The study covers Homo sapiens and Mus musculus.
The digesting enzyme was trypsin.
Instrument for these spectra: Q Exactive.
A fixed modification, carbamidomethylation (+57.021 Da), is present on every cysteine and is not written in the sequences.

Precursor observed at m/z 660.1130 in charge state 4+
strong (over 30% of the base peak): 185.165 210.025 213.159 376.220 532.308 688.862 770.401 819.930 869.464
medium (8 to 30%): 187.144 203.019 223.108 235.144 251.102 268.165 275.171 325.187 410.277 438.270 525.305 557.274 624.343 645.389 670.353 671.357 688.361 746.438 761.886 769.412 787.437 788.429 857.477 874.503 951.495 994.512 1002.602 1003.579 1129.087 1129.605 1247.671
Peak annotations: 185.165 = a2 | 213.159 = b2 | 223.108 = internal SY-CO | 251.102 = internal SY | 268.165 = internal PAV | 275.171 = y2 | 325.187 = internal PAVG | 376.220 = y3 | 438.270 = internal PAVGI | 525.305 = internal PAVGIS | 532.308 = y5 | 624.343 = y11^2+ | 645.389 = y6 | 688.862 = y12^2+ | 746.438 = y7 | 761.886 = y13-NH3^2+ | 770.401 = y13^2+ | 819.930 = y14^2+ | 857.477 = y8-NH3 | 869.464 = y15^2+ | 874.503 = y8 | 994.512 = y17^2+ | 1002.602 = y9 | 1129.087 = y20^2+ | 1247.671 = y11
Suggested sequence: VLPAVGISYVVYENMKQTLGVTQK
Conf.: 99%
Alternatives: none
Monoisotopic mass: 2636.4248 Da; Precursor mass error: -0.7 ppm; Intensity explained: 73%; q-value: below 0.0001; Protein: Mitochondrial adenyl nucleotide antiporter SLC25A24 (SLC25A24, Q6NUK1); Organism: Homo sapiens; Observed mass: 2636.423 Da